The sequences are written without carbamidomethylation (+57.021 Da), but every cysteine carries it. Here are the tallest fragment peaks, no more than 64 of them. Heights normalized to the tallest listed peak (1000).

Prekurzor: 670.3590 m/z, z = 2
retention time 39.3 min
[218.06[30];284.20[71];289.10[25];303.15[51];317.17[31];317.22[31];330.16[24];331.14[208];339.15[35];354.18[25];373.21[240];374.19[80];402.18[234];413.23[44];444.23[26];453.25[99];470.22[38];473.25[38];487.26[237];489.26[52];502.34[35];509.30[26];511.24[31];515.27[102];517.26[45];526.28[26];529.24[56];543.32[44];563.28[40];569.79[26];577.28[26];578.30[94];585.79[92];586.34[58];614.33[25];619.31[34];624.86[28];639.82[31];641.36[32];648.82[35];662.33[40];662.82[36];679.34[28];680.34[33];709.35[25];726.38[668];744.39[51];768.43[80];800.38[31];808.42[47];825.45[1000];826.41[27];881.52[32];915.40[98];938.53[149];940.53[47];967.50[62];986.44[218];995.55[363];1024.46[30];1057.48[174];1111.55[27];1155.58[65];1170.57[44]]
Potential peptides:
- LACGIVGT[Dehydrated]VNPEK (85%)
Molecular formula: C58H98N16O18S; Calculated monoisotopic mass: 1338.6966 Da; Error: +5.1 ppm; Cleavages seen: 6 of 12; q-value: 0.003; Observed mass: 1338.703 Da; Order not fixed by the main ion series: L1-A2, G7-N10, P11-K13
Matched peaks: y3 373.21, y7 726.38, y8 825.45, y8++ 413.23, y9 938.53, y10 995.55, y11 1155.58, y11++ 578.30, b4 402.18, b5 515.27, b6 614.33, b10 967.50, y4-NH3 470.22, y7-NH3 709.35, y8-NH3 808.42, y11-NH3++ 569.79, a3 317.17, a4 374.19, internal-CG 218.06, internal-ACG 289.10, internal-CGI 331.14

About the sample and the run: The specimen is from Adineta vaga. The sample: material: whole animal soluble protein extract. Proteolysis was carried out with trypsin. The experiment used timsTOF Pro as its mass spectrometer.